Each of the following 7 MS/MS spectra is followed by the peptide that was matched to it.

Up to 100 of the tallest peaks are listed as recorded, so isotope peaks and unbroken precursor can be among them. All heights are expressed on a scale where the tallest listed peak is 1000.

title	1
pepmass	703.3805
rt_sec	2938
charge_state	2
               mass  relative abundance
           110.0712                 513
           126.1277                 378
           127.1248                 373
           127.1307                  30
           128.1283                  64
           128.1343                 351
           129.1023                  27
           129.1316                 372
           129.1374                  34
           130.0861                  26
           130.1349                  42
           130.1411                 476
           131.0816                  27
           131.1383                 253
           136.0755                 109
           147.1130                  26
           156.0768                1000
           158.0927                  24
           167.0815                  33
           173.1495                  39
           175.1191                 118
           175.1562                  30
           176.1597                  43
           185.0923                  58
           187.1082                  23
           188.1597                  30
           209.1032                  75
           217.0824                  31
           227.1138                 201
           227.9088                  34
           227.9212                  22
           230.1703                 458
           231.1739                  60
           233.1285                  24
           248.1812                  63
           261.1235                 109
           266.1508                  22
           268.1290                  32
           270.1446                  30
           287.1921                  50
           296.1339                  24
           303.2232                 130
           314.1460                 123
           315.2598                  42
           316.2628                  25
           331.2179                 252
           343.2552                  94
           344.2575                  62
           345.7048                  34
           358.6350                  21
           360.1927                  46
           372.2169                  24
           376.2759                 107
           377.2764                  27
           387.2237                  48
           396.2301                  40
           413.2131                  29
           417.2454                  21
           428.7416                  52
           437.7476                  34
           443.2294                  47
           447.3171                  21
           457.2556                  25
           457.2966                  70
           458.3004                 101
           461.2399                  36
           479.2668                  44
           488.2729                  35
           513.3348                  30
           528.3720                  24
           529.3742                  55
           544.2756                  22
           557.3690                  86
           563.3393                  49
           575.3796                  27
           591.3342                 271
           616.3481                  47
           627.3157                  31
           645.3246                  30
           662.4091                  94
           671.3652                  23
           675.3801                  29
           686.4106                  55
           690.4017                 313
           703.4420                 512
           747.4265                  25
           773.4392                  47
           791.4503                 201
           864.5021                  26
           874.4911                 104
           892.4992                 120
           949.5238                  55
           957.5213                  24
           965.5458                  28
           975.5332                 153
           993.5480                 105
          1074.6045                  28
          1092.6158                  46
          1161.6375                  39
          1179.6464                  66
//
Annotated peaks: 156.0768 = y1, 110.0712 = immonium H, 130.1411 = reporter ion, 230.1703 = whole tag, 126.1277 = reporter ion, 127.1248 = reporter ion, 129.1316 = reporter ion, 128.1343 = reporter ion, 690.4017 = b4, 591.3342 = b3, 131.1383 = reporter ion, 331.2179 = b1, 227.1138 = y2, 791.4503 = b5, 975.5332 = b7-18, 303.2232 = a1, 314.1460 = y3, 892.4992 = b6, 261.1235 = int(PY), 136.0755 = immonium Y, 993.5480 = b7, 874.4911 = b6-18, 662.4091 = a4, 209.1032 = y2-18, 1179.6464 = b9, 128.1283 = reporter ion, 231.1739 = whole tag M+1, 563.3393 = a3, 773.4392 = b5-18, 1092.6158 = b8, 360.1927 = int(PYV), 130.1349 = reporter ion, 1161.6375 = b9-18, 461.2399 = int(PYVT), 129.1374 = reporter ion, 127.1307 = reporter ion, 413.2131 = y4, 1074.6045 = b8-18, 965.5458 = a7, 864.5021 = a6, 233.1285 = int(PY-28), 296.1339 = y3-18, 187.1082 = int(VS)
Possible sequences: {"[TMT6plex]-TPYVTTTVSAH": "99%"}
Modified residues: a TMT 6/10/11-plex tag on the N-terminus | Monoisotopic mass: 1404.7452 Da | Precursor error: +0.9 ppm | Source protein: Gamma-tubulin complex component 2 (TUBGCP2, Q9BSJ2) | Protein positions: 37-47

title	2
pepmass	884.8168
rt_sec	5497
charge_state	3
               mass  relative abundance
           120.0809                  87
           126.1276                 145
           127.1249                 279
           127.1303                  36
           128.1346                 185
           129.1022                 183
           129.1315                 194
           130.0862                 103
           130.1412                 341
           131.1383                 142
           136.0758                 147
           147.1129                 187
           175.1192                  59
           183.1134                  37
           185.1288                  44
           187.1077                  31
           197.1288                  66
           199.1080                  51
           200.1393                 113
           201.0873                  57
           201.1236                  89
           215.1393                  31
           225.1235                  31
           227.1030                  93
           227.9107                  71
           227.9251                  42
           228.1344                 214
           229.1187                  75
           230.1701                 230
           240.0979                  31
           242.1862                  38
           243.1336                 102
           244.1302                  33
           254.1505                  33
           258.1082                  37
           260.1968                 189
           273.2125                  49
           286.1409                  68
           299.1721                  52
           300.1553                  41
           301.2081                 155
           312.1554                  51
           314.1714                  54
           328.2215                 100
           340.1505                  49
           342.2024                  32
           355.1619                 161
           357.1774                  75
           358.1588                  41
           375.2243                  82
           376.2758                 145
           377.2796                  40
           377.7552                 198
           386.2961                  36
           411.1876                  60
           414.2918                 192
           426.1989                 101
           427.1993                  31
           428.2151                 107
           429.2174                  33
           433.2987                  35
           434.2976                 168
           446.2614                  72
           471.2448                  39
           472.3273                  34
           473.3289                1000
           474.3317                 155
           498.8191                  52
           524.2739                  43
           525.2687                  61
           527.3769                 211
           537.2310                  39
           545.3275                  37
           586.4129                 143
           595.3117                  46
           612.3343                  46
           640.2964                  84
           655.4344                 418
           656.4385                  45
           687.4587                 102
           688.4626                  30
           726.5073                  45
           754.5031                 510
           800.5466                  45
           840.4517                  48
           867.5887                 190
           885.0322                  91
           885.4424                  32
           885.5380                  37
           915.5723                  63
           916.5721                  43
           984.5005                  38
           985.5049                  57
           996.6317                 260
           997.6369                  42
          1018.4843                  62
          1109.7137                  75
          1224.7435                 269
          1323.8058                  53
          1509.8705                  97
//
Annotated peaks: 473.3289 = y2, 130.1412 = reporter ion, 127.1249 = reporter ion, 996.6317 = y7-18, 230.1701 = whole tag, 228.1344 = b2, 129.1315 = reporter ion, 128.1346 = reporter ion, 355.1619 = int(PEQ), 474.3317 = y2 M+1, 376.2758 = y1, 126.1276 = reporter ion, 586.4129 = y3, 131.1383 = reporter ion, 200.1393 = a2, 428.2151 = b4, 687.4587 = y4, 426.1989 = int(PEQA), 328.2215 = int(LTL), 640.2964 = int(PEQAVD), 357.1774 = b3, 286.1409 = int(AVD), 915.5723 = y6, 525.2687 = int(PEQAV), 411.1876 = b4-17, 314.1714 = int(LEA), 498.8191 = y7-18(2+), 299.1721 = int(QAV), 340.1505 = b3-17, 840.4517 = b8, 595.3117 = b6-17, 612.3343 = b6, 800.5466 = y5, 916.5721 = y6 M+1, 524.2739 = b5-17, 997.6369 = y7-18 M+1, 300.1553 = int(ALD), 377.2796 = y1 M+1, 127.1303 = reporter ion, 429.2174 = b4 M+1, 342.2024 = int(LDL), 427.1993 = int(PEQA) M+1, 688.4626 = y4 M+1
Possible sequences: {"NLEALALDLMEPEQAVDLTLPK[TMT6plex]": "99%"}
Modified residues: a TMT 6/10/11-plex tag on K22 | Monoisotopic mass: 2651.4295 Da | Precursor error: -0.3 ppm | Source protein: X-ray repair cross-complementing protein 6 (XRCC6, P12956) | Protein positions: 489-510

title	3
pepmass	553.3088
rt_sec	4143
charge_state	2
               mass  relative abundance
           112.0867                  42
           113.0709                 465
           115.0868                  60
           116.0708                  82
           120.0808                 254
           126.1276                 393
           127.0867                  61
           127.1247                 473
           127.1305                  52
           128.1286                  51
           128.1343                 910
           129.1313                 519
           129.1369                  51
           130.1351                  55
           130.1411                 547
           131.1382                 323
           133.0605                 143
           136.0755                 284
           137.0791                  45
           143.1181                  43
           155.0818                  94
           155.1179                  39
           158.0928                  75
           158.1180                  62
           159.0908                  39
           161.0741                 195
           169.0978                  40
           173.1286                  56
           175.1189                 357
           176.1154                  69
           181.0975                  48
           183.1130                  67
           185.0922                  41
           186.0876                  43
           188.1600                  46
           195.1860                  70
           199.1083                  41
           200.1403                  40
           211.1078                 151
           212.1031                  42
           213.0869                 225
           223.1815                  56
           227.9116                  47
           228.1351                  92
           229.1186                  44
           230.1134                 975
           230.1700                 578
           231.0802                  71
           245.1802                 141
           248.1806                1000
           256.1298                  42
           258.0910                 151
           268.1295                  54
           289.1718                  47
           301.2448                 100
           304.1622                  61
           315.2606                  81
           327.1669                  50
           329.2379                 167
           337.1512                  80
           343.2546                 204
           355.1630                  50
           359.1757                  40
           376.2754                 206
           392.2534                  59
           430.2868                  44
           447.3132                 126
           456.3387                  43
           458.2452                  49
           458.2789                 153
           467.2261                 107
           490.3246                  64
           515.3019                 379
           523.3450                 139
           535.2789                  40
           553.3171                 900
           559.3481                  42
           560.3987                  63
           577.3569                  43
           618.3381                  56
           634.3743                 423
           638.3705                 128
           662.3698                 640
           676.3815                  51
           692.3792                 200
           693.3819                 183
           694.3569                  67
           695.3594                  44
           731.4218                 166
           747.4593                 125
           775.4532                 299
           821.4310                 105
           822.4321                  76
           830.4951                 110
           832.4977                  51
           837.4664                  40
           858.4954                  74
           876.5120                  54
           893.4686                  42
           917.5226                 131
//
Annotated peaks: 230.1134 = y2, 128.1343 = reporter ion, 662.3698 = b4, 230.1700 = whole tag, 130.1411 = reporter ion, 129.1313 = reporter ion, 127.1247 = reporter ion, 634.3743 = a4, 126.1276 = reporter ion, 515.3019 = b3, 131.1382 = reporter ion, 775.4532 = b5, 120.0808 = immonium F, 213.0869 = y2-17, 329.2379 = b1, 458.2789 = b2, 133.0605 = y1, 747.4593 = a5, 301.2448 = a1, 858.4954 = b6-18, 130.1351 = reporter ion, 127.1305 = reporter ion, 128.1286 = reporter ion, 129.1369 = reporter ion, 430.2868 = a2, 212.1031 = y2-18
Possible sequences: {"[TMT6plex]-VEGFLTPN": "99%"}
Modified residues: a TMT 6/10/11-plex tag on the N-terminus | Monoisotopic mass: 1104.6018 Da | Precursor error: +1.1 ppm | Source protein: Lysine-specific demethylase 3A (KDM3A, Q9Y4C1) | Protein positions: 586-593

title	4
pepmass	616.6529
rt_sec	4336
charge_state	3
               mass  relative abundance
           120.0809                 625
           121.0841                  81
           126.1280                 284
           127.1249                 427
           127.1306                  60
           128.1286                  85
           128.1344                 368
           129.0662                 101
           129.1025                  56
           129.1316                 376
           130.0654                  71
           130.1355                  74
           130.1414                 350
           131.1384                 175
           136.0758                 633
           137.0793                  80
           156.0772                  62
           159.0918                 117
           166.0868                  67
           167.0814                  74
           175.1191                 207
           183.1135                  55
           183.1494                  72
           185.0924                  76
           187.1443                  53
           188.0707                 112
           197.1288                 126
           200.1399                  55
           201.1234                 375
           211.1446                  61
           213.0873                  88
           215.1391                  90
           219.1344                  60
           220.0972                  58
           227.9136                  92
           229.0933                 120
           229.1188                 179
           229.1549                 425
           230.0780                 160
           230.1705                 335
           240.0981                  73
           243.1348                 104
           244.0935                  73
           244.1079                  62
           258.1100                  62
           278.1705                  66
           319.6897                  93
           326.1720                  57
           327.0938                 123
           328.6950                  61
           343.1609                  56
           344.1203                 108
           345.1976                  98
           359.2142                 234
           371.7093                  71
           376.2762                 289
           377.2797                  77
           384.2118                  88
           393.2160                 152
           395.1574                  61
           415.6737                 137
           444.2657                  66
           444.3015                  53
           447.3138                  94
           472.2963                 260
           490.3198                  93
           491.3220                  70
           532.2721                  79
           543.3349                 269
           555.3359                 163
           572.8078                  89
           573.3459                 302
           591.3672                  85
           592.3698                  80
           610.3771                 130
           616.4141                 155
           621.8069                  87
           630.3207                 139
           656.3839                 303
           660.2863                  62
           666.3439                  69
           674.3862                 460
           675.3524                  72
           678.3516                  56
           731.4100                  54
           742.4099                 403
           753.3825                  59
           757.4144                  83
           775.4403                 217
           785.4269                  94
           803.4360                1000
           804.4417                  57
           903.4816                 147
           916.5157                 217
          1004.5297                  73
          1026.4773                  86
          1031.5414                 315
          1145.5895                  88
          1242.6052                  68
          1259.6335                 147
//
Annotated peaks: 803.4360 = b5, 674.3862 = b4, 127.1249 = reporter ion, 129.1316 = reporter ion, 201.1234 = y2-18, 128.1344 = reporter ion, 130.1414 = reporter ion, 230.1705 = whole tag, 1031.5414 = b7, 656.3839 = b4-18, 573.3459 = b3, 126.1280 = reporter ion, 472.2963 = b2, 359.2142 = b1, 775.4403 = a5, 916.5157 = b6, 131.1384 = reporter ion, 555.3359 = b3-18, 1259.6335 = b9, 344.1203 = int(DNN), 785.4269 = b5-18, 1145.5895 = b8, 128.1286 = reporter ion, 130.1355 = reporter ion, 1242.6052 = b9-17, 219.1344 = y2, 127.1306 = reporter ion, 804.4417 = b5 M+1, 343.1609 = int(IDN), 444.3015 = a2
Possible sequences: {"[TMT6plex]-ELTTEIDNNIEQIS": "99%"}
Modified residues: a TMT 6/10/11-plex tag on the N-terminus | Monoisotopic mass: 1846.9363 Da | Precursor error: +0.3 ppm | Source protein: Keratin, type I cytoskeletal 10 (KRT10, P13645) | Protein positions: 346-359

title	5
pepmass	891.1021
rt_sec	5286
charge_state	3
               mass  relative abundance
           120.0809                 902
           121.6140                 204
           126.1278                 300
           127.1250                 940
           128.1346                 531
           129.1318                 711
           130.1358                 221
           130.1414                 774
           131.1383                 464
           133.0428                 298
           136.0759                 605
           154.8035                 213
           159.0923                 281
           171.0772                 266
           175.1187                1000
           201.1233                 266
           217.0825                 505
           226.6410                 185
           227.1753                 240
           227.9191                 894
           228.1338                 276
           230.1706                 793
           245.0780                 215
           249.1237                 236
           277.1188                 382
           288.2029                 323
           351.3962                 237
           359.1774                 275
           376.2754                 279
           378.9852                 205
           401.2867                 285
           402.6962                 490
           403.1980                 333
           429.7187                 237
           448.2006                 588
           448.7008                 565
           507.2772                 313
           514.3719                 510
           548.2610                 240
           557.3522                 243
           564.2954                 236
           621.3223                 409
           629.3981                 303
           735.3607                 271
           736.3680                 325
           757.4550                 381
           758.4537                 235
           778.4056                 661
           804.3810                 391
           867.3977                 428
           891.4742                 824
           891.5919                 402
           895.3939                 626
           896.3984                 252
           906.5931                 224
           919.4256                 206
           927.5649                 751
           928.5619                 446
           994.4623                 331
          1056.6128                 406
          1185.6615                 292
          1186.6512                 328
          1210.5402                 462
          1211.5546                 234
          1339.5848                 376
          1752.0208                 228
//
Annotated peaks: 175.1187 = y1, 127.1250 = reporter ion, 120.0809 = immonium F, 230.1706 = whole tag, 130.1414 = reporter ion, 927.5649 = y8, 129.1318 = reporter ion, 895.3939 = b6, 136.0759 = immonium Y, 128.1346 = reporter ion, 514.3719 = y4, 217.0825 = int(TD), 131.1383 = reporter ion, 1210.5402 = b9, 928.5619 = y8 M+1, 867.3977 = a6, 621.3223 = b4, 1056.6128 = y9, 277.1188 = int(EF), 757.4550 = y6, 1339.5848 = b10, 994.4623 = b7, 288.2029 = y2, 507.2772 = b2, 629.3981 = y5, 126.1278 = reporter ion, 133.0428 = immonium C(cam), 1185.6615 = y10, 401.2867 = y3, 735.3607 = b5, 201.1233 = int(VT), 896.3984 = b6 M+1, 227.1753 = int(II), 564.2954 = b3, 249.1237 = int(EF-28), 758.4537 = y6 M+1, 130.1358 = reporter ion, 245.0780 = int(DE)
Possible sequences: {"[TMT6plex]-YNGGNC[Carbamidomethyl]VTDEFEEGIQDIILR": "99%"}
Modified residues: a TMT 6/10/11-plex tag on the N-terminus and carbamidomethylation on C6 | Monoisotopic mass: 2670.2798 Da | Precursor error: +1.7 ppm | Source protein: BAG family molecular chaperone regulator 5 (BAG5, Q9UL15) | Protein positions: 113-133

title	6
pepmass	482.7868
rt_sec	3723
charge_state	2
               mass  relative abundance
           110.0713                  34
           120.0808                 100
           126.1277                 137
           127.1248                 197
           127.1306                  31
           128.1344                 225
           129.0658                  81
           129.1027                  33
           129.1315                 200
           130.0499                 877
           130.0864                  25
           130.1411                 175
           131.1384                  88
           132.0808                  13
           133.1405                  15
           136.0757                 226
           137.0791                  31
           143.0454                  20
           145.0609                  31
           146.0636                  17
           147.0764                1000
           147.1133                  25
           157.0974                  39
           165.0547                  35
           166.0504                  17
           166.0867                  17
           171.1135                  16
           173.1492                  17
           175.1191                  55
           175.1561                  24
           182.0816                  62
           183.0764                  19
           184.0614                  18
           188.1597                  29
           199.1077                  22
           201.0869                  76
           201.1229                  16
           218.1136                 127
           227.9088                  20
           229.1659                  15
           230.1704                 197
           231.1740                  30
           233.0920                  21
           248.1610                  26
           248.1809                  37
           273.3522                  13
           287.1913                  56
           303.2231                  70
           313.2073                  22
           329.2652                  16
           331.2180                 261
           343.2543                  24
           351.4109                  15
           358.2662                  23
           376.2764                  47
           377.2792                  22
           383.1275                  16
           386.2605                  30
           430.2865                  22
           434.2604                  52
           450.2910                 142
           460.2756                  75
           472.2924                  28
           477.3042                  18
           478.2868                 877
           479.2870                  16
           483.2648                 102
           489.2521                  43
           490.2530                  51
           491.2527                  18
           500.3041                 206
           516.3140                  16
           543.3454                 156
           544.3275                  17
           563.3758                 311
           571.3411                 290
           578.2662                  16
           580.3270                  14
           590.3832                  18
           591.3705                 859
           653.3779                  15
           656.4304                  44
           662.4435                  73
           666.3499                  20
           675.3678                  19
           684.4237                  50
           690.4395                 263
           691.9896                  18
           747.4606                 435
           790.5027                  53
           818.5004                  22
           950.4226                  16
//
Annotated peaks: 147.0764 = y1, 478.2868 = b2, 591.3705 = b3, 747.4606 = b5, 563.3758 = a3, 690.4395 = b4, 331.2180 = b1, 128.1344 = reporter ion, 129.1315 = reporter ion, 230.1704 = whole tag, 127.1248 = reporter ion, 130.1411 = reporter ion, 450.2910 = a2, 126.1277 = reporter ion, 218.1136 = y2, 120.0808 = immonium F, 131.1384 = reporter ion, 129.0658 = y1-18, 201.0869 = y2-17, 460.2756 = b2-18, 662.4435 = a4, 303.2231 = a1, 790.5027 = a6, 157.0974 = int(VG), 129.1027 = int(VG-28), 127.1306 = reporter ion, 231.1740 = whole tag M+1, 818.5004 = b6, 479.2870 = b2 M+1
Possible sequences: {"[TMT6plex]-TFIVGAQ": "95%"}
Modified residues: a TMT 6/10/11-plex tag on the N-terminus | Monoisotopic mass: 963.5592 Da | Precursor error: -0.2 ppm | Source protein: Large proline-rich protein BAG6 (BAG6, P46379) | Protein positions: 30-36

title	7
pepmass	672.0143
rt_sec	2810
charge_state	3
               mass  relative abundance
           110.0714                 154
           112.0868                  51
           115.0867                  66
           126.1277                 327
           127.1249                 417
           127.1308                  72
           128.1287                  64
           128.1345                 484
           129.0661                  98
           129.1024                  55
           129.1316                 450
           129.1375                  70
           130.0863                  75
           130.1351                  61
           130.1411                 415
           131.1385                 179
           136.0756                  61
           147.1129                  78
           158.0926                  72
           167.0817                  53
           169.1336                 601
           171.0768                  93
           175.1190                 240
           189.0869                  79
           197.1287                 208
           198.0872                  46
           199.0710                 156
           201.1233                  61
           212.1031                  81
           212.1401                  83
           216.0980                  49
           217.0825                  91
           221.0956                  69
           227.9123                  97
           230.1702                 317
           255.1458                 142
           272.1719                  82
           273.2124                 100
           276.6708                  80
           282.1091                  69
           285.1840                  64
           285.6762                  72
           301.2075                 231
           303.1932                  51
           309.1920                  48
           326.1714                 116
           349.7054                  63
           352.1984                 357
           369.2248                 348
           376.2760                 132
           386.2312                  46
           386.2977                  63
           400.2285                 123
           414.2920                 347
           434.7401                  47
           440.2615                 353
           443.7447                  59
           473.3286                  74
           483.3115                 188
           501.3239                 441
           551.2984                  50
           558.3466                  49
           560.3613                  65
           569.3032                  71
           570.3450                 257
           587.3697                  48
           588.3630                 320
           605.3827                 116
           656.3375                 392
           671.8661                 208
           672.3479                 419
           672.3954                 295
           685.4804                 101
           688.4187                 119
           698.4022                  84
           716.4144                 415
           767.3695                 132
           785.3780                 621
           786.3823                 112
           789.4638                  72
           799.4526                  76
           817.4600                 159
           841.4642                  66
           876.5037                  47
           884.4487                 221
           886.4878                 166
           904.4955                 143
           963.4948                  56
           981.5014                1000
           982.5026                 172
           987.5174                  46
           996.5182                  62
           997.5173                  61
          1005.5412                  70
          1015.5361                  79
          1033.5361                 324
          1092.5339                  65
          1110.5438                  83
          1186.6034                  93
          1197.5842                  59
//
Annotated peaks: 981.5014 = y9, 785.3780 = y7, 169.1336 = int(PV-28), 128.1345 = reporter ion, 129.1316 = reporter ion, 501.3239 = b3, 127.1249 = reporter ion, 716.4144 = b5, 130.1411 = reporter ion, 656.3375 = y6, 352.1984 = y3-17, 440.2615 = y4, 369.2248 = y3, 414.2920 = b2, 126.1277 = reporter ion, 1033.5361 = b8, 230.1702 = whole tag, 570.3450 = b4-18, 175.1190 = y1, 301.2075 = b1, 884.4487 = y8, 197.1287 = int(PV), 483.3115 = b3-18, 131.1385 = reporter ion, 982.5026 = y9 M+1, 886.4878 = b7-18, 817.4600 = b6, 199.0710 = int(SE-18), 904.4955 = b7, 255.1458 = y2-17, 767.3695 = y7-18, 688.4187 = a5, 326.1714 = int(EPV), 786.3823 = y7 M+1, 273.2124 = a1, 171.0768 = int(TS-18), 217.0825 = int(SE), 698.4022 = b5-18, 1110.5438 = y10, 272.1719 = y2, 189.0869 = int(TS), 1015.5361 = b8-18, 799.4526 = b6-18, 473.3286 = a3, 127.1308 = reporter ion, 158.0926 = y1-17, 789.4638 = a6, 569.3032 = y5, 129.1375 = reporter ion, 1005.5412 = a8, 1092.5339 = y10-18, 128.1287 = reporter ion, 386.2977 = a2, 130.1351 = reporter ion, 201.1233 = int(LS), 1197.5842 = y11, 963.4948 = y9-18, 112.0868 = immonium R-17, 551.2984 = y5-18, 216.0980 = int(SQ), 876.5037 = a7, 198.0872 = int(SQ-18)
Possible sequences: {"[TMT6plex]-ALSSQTSEPVESEAPPR": "99%"}
Modified residues: a TMT 6/10/11-plex tag on the N-terminus | Monoisotopic mass: 2013.0218 Da | Precursor error: -0.3 ppm | Source protein: Large proline-rich protein BAG6 (BAG6, P46379) | Protein positions: 215-231

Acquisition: The sample derives from Homo sapiens. The study asks how N-glycosylation and ER quality control factors limit plasma membrane trafficking of PMP22 and its Charcot-Marie-Tooth disease variants. Myc-tagged wild type, glycosylation-deficient N41Q and unstable L16P PMP22 were expressed in HEK293 cells and co-immunoprecipitated with anti-myc beads; interacting proteins were quantified by TMT 6-plex against mock (untagged) controls. Conditions of this sample: strain: HEK293; material: cell lysate; treatment: anti-myc co-immunoprecipitation (PMP22 bait); extract: anti-myc immunoprecipitate; method: TMT 6-plex, MudPIT LC-MS/MS. Proteolysis was carried out with trypsin. Fragmentation | HCD.